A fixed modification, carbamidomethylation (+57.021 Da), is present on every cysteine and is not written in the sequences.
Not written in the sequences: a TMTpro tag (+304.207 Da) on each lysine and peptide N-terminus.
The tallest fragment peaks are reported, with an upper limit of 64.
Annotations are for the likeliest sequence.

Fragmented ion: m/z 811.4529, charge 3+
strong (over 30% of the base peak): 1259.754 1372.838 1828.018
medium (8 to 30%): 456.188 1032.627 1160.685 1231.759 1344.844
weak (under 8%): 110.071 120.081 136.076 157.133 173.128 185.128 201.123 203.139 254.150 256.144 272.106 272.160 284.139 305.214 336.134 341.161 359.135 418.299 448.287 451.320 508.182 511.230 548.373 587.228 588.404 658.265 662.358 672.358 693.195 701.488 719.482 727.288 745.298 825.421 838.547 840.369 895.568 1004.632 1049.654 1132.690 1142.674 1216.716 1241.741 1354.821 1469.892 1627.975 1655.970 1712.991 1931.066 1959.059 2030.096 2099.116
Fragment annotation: 110.071 (imm H), 173.128 (internal SL-CO), 185.128 (y2-H2O), 201.123 (internal SL), 203.139 (y2), 254.150 (internal ASL-H2O), 256.144 (internal PW-CO), 272.160 (internal ASL), 284.139 (internal PW), 305.214 (whole tag), 341.161 (internal PWG), 359.135 (internal WGD), 418.299 (b1), 448.287 (b6 2+), 456.188 (internal PWGD), 587.228 (internal PWGDM), 588.404 (b3), 658.265 (internal PWGDMA), 672.358 (y19 3+), 701.488 (b4), 838.547 (b5), 895.568 (b6), 1004.632 (a7), 1032.627 (b7), 1132.690 (a8), 1142.674 (b8-H2O), 1160.685 (b8), 1231.759 (a9), 1241.741 (b9-H2O), 1259.754 (b9), 1344.844 (a10), 1354.821 (b10-H2O), 1372.838 (b10), 1469.892 (b11), 1627.975 (a12), 1655.970 (b12), 1712.991 (b13), 1828.018 (b14), 1931.066 (a15), 1959.059 (b15), 2030.096 (b16), 2099.116 (b17-H2O)
Possible peptides:
- IGLIHGHQVIPWGDMASLAL	0.99
Formula: C106[13C]7H179N27[15N]2O28S; Precursor error: -0.1 ppm; Bonds covered: 16 of 19; Species: Rattus norvegicus; Neutral mass: 2431.337 Da; Order taken from the database: G2-L3, S17-L18, A19-L20

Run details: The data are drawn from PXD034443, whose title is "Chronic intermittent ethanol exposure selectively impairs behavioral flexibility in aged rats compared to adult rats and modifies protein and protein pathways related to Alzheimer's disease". Organism(s): Rattus norvegicus. Experimental condition: material: hippocampus; time: young adult (8 weeks old at start); tmt mix: ethanol gavage and water gavage rats; fraction: 16. Digest: trypsin. Tandem mass spectra were obtained on Q Exactive HF.